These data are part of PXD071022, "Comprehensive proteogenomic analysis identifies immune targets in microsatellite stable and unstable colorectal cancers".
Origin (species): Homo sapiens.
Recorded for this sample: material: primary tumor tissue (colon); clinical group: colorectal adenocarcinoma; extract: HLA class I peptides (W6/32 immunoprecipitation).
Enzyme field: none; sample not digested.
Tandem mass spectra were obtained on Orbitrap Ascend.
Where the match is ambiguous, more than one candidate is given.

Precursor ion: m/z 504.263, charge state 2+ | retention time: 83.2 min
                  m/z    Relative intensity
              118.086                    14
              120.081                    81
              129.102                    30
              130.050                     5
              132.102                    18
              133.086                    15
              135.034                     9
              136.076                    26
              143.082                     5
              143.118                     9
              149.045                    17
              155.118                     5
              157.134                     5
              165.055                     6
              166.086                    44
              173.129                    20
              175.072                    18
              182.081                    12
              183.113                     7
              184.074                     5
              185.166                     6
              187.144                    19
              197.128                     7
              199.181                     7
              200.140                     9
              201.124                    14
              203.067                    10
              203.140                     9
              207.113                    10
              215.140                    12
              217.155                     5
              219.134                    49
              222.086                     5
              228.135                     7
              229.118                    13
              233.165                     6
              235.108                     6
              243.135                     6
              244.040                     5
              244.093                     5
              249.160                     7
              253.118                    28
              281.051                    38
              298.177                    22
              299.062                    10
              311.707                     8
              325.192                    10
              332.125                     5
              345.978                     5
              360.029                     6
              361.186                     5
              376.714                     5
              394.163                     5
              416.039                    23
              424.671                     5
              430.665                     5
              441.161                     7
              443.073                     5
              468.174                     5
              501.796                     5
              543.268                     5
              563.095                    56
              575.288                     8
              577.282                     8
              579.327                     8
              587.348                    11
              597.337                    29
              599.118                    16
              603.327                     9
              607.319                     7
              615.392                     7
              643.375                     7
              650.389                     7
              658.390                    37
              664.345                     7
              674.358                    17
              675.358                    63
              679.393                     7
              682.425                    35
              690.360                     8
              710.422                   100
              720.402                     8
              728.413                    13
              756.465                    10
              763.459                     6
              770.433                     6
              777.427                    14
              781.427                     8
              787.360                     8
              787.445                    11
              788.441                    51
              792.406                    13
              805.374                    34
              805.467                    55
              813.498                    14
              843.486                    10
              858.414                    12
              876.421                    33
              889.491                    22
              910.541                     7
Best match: DSFARLDAL, secure
Chemical formula: C44H70N12O15
Share of listed intensity explained: 26%
Source protein: Beta-1,3-galactosyltransferase 6 (B3GALT6, Q96L58)
Location: 158-166
Organism: Homo sapiens
Neutral mass: 1006.511 Da
Order not fixed by the main ion series: D1-S2
Annotated peaks: {"132.102": "y1+", "203.140": "y2+", "587.348": "y5+", "658.390": "y6+", "805.467": "y7+", "203.067": "b2+", "577.282": "b5+", "690.360": "b6+", "805.374": "b7+", "876.421": "b8+", "787.445": "y7-H2O+", "788.441": "y7-NH3+", "332.125": "b3-H2O+", "858.414": "b8-H2O+", "175.072": "a2+", "120.081": "immonium F"}